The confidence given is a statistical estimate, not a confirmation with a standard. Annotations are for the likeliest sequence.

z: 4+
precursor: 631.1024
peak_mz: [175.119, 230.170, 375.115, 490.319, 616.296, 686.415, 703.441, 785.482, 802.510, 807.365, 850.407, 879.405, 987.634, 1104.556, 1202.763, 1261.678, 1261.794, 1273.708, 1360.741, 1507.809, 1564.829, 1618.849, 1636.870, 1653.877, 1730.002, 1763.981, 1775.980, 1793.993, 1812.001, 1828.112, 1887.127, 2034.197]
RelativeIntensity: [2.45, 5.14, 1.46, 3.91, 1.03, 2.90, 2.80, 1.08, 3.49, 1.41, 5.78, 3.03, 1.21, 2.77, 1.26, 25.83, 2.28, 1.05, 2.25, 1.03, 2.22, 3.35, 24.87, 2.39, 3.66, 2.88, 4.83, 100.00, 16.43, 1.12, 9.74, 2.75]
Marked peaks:
  230.170 intact tag
  375.115 b4
  490.319 y3
  1202.763 y8
  1887.127 y12
  2034.197 y13
Call: SGDDLFPK(tmt)DDK(tmt)GNAIGGK(tmt) (prob. 80%)
Neutral mass: 2520.380 Da

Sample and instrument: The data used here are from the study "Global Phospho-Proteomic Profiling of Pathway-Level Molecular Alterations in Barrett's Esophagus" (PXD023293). Sample origin: Homo sapiens. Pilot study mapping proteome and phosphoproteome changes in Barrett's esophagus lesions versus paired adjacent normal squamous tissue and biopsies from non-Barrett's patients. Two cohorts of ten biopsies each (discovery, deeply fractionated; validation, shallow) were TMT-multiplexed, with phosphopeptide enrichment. Sample details: material: esophageal biopsy; multiplexed: Barrett's esophagus, paired adjacent normal and non-Barrett's control biopsies. Peptides were generated by digestion with trypsin. Instrument used: Q Exactive HF-X. Processing: isotope clusters collapsed and converted to charge 1; other peaks left as measured.